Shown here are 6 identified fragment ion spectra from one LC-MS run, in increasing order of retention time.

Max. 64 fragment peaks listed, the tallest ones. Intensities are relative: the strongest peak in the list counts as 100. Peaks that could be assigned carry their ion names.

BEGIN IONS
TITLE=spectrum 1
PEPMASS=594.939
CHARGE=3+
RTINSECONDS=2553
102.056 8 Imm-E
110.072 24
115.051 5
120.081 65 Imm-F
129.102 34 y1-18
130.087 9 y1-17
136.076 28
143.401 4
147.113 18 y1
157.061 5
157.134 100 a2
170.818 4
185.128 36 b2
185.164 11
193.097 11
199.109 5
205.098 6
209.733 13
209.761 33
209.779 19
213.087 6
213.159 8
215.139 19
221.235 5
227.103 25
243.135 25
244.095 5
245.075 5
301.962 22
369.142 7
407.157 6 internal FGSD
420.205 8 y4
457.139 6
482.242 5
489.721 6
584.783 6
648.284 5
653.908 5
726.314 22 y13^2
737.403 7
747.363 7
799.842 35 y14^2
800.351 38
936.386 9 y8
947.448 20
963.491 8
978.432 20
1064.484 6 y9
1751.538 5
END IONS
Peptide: ALFGSDQKEEEEGSEK
Probability correct: 0.90
Monoisotopic mass: 1781.7956 Da | Intensity explained: 45% | Neutral mass: 1781.795 Da | Order not shown by the fragments: A1-L2, G4-Q7, G13-E15

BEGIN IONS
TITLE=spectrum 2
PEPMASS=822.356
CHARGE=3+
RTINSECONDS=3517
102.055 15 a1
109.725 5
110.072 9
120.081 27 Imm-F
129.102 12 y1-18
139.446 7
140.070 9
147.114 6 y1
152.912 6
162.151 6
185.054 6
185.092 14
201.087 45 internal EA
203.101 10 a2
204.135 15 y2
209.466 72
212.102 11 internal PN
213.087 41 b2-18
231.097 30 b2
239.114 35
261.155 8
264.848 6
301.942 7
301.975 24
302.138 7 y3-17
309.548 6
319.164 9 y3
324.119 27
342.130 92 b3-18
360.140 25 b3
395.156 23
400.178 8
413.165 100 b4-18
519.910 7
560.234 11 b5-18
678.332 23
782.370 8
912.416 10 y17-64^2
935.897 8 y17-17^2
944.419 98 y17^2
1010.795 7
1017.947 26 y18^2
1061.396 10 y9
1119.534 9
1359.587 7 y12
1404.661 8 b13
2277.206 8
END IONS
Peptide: ETEAFPNSTEGLKDSYM(ox)TEDGK
Probability correct: 0.90
Monoisotopic mass: 2464.0588 Da | Intensity explained: 65% | Neutral mass: 2464.046 Da | Order not shown by the fragments: E1-T2, P6-E10, G11-K13, D14-E19

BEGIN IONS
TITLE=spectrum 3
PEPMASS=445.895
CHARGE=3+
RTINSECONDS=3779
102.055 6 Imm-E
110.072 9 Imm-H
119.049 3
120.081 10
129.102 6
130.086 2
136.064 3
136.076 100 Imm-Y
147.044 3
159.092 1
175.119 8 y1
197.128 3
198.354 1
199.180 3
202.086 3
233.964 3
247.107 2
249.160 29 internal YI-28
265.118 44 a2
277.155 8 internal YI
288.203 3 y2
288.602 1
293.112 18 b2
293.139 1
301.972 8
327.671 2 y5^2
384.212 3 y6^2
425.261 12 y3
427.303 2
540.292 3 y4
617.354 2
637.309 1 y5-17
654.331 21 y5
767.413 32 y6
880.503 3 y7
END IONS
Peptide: YEYILNDHIR
Probability correct: 0.99
Monoisotopic mass: 1334.6619 Da | Intensity explained: 84% | Neutral mass: 1334.663 Da | Order not shown by the fragments: Y1-E2

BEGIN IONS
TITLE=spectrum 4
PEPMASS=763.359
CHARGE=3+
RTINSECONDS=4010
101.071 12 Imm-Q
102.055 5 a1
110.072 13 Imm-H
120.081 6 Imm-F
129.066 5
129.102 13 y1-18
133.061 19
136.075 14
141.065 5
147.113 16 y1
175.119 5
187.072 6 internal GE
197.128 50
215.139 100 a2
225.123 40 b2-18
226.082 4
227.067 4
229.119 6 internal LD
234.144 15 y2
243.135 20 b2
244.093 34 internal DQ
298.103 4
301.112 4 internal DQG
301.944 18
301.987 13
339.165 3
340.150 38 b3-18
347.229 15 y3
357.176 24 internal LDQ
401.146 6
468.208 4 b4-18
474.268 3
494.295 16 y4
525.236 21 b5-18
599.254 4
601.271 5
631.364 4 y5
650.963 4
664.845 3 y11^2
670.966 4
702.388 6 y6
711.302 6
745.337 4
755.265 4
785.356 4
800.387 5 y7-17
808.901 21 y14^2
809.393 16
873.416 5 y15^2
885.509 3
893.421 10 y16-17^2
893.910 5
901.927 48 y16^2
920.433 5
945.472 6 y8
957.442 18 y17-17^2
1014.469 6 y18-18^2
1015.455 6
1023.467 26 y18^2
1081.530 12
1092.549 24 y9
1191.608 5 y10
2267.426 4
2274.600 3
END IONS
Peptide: ELDQGESNSHVFQDAHFLSK
Probability correct: 0.99
Monoisotopic mass: 2287.0505 Da | Intensity explained: 71% | Neutral mass: 2287.055 Da | Order not shown by the fragments: E1-L2, D3-Q4, S7-S9, Q13-D14

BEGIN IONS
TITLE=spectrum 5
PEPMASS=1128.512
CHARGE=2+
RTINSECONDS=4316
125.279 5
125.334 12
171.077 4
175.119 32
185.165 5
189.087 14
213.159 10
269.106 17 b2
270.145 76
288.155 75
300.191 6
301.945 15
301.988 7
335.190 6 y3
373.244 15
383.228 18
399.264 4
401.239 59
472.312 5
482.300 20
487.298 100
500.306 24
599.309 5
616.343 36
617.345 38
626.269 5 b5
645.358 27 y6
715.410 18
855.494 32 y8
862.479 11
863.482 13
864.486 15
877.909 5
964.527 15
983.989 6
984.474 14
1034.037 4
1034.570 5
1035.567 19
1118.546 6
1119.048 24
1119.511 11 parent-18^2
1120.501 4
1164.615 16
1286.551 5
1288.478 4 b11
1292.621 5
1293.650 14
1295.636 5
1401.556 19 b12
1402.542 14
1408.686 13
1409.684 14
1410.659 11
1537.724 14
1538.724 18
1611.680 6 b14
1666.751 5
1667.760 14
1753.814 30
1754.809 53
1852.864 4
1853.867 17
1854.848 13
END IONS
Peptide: HMIEDDC(cam)TDNGIPLPNVTSK
Probability correct: 0.90
Monoisotopic mass: 2255.0198 Da | Intensity explained: 11% | Neutral mass: 2255.009 Da | Order not shown by the fragments: H1-M2, I3-D5, D6-G11, P13-L14, P15-V17, T18-K20

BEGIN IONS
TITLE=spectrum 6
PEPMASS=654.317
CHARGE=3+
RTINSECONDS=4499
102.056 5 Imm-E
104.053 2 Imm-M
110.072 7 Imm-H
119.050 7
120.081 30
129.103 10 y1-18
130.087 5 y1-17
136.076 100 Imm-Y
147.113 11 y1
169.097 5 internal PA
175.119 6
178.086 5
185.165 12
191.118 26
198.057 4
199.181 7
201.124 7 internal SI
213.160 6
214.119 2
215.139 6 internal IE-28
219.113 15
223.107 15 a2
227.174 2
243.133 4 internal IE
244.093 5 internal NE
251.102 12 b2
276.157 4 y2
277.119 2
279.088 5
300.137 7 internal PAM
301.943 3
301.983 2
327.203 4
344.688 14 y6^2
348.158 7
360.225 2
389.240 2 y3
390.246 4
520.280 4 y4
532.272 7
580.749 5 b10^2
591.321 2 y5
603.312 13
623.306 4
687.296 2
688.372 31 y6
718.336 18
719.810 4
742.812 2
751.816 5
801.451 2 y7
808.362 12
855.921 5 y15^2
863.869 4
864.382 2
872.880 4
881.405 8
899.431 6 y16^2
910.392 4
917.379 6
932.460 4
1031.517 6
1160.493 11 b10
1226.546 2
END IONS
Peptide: YSINEHATEDIPAMIEK
Probability correct: 0.99
Monoisotopic mass: 1959.9248 Da | Intensity explained: 53% | Neutral mass: 1959.929 Da | Order not shown by the fragments: I3-D10

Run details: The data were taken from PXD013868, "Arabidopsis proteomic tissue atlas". Species of origin: Arabidopsis thaliana. Experimental condition: strain: Columbia-0; genotype: wild type. Digested with trypsin. Instrument used: Q Exactive HF. Fragmentation used: HCD.